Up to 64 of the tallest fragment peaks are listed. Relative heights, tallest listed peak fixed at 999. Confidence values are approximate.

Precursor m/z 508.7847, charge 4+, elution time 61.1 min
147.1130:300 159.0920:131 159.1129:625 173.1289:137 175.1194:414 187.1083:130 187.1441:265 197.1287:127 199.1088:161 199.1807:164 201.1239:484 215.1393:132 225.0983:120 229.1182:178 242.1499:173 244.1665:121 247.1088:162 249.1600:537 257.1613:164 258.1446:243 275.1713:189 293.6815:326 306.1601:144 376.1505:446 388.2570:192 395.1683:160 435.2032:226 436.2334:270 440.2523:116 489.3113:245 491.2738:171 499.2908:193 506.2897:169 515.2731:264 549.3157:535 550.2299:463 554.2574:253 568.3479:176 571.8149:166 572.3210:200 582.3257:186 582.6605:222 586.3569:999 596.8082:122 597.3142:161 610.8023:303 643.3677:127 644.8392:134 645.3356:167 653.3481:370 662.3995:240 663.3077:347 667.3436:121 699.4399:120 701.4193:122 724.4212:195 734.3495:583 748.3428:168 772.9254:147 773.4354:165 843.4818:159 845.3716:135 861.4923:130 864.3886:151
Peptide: YLSHSEFKDLILPTIQK
How sure: 0.99
Mods: none
Chemical formula: C95H150N22O27
Calculated mass: 2031.1041 Da
Backbone bonds with an ion: 9 of 16
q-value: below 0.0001
Protein: Stalled ribosome sensor GCN1 (GCN1, Q92616)
Protein positions: 252-268
Taxon: Homo sapiens
Precursor neutral mass: 2031.110 Da
Residues the ladder does not order: Y1-F7, K8-D9
Fragment annotation: 586.3569 (y5), 249.1600 (a2), 293.6815 (y5++), 610.8023 (b10++), 147.1130 (y1), 515.2731 (b13+++), 554.2574 (b9++), 258.1446 (y2-NH3), 388.2570 (y3), 275.1713 (y2), 568.3479 (y5-H2O), 257.1613 (y2-H2O), 864.3886 (b7), 667.3436 (b11++), 699.4399 (y6), 440.2523 (internal-PTIQ)

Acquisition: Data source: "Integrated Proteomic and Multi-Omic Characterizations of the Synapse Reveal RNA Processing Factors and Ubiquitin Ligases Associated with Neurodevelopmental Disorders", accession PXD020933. The study's record names Homo sapiens and Mus musculus. Conditions of this sample: strain: hiPSC-derived induced neurons; material: induced neurons; time: 3 weeks; extract: postsynaptic density fraction. Peptides were generated by digestion with trypsin. Instrument and fragmentation method: Q Exactive, HCD.